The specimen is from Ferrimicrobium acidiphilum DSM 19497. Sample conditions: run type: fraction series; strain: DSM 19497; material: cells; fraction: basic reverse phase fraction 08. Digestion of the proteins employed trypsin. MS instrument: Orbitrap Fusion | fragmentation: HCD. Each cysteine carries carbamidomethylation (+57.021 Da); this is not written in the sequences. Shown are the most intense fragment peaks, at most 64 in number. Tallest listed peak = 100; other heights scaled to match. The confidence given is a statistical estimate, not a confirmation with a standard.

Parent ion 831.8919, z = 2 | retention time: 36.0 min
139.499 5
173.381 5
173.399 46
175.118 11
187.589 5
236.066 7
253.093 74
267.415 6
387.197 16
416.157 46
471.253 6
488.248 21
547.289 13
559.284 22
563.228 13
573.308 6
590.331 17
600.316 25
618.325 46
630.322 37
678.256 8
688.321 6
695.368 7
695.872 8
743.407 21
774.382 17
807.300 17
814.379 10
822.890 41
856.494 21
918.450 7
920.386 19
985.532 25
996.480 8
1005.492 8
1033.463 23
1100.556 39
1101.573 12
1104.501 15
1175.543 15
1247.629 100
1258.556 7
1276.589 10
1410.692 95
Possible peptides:
1. DHYFDELLAATPDR, probability 99%
Chemical formula: C74H107N19O25
Theoretical neutral mass: 1661.7686 Da
Precursor error: +0.4 ppm
Explained intensity: 73%
Cleavages seen: 12 of 13
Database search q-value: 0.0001
Protein match: acetate--CoA ligase (acsA1, A0A0D8FU52)
Protein positions: 245-258
Precursor neutral mass: 1661.769 Da
Stretches of unproven order: P12-D13
Marked peaks:
139.499 5 none
173.381 5 none
173.399 46 none
175.118 11 y1
187.589 5 none
236.066 7 none
253.093 74 b2
267.415 6 none
387.197 16 y3
416.157 46 b3
471.253 6 none
488.248 21 y4
547.289 13 none
559.284 22 y5
563.228 13 b4
573.308 6 none
590.331 17 none
600.316 25 none
618.325 46 none
630.322 37 y6
678.256 8 b5
688.321 6 none
695.368 7 none
695.872 8 none
743.407 21 y7
774.382 17 y13++
807.300 17 b6
814.379 10 none
822.890 41 p-H2O++
856.494 21 y8
918.450 7 none
920.386 19 b7
985.532 25 y9
996.480 8 none
1005.492 8 none
1033.463 23 b8
1100.556 39 y10
1101.573 12 none
1104.501 15 b9
1175.543 15 b10
1247.629 100 y11
1258.556 7 none
1276.589 10 b11
1410.692 95 y12